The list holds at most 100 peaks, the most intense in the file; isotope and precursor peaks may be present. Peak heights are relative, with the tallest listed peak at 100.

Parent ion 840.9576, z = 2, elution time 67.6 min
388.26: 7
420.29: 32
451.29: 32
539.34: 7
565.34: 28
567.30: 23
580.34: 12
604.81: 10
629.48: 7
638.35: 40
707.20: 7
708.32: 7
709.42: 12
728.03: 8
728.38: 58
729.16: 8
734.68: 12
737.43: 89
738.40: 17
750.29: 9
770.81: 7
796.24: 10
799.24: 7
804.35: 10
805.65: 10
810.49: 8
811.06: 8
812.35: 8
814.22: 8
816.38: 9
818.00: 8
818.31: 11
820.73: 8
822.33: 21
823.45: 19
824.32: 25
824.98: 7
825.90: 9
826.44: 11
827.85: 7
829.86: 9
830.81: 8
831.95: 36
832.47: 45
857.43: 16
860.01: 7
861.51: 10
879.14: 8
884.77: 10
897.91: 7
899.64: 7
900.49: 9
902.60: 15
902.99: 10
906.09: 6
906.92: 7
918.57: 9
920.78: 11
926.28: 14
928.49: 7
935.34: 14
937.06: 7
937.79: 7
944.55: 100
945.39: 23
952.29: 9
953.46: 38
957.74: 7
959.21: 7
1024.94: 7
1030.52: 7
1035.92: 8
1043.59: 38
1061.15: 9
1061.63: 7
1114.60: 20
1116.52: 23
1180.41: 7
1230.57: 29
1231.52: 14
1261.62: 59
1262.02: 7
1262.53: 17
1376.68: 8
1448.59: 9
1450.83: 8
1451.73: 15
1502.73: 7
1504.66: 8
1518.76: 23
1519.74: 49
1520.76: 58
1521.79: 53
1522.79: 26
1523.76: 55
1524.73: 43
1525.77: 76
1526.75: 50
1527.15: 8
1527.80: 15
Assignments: y1 (451.29) | y2 (565.34) | y3 (728.38) | y4 (857.43) | y5 (944.55) | y6 (1043.59) | y7 (1114.60) | y8 (1261.62) | b1 (420.29) | b2 (567.30) | b3 (638.35) | b4 (737.43) | b5 (824.32) | b6 (953.46) | b7 (1116.52) | b8 (1230.57) | a2 (539.34) | a4 (709.42) | p-H2O^2 (831.95) | b4 13C (738.40) | y5 13C (945.39) | b8 13C (1231.52)
Peptide: [+304.2071]-DFAVSEYNK[+304.2071] [very strong, 99%]
Modifications: a TMTpro tag on the N-terminus and a TMTpro tag on K9
Error: -0.6 ppm
Intensity explained: 41%
Bond coverage: 8 of 8
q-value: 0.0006
Peptide ends: one end was not made by the enzyme

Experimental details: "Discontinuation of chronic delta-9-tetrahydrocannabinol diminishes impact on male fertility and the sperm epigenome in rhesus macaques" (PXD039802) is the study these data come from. Sample: Macaca mulatta. Conditions of this sample: run type: fraction series; material: seminal fluid; mixed conditions: pre-THC, moderate THC, heavy THC and post-discontinuation samples plus pooled reference. Digestion was done with trypsin. Instrument | Orbitrap Fusion. Low-resolution MS/MS; allow 0.5 m/z on fragment masses.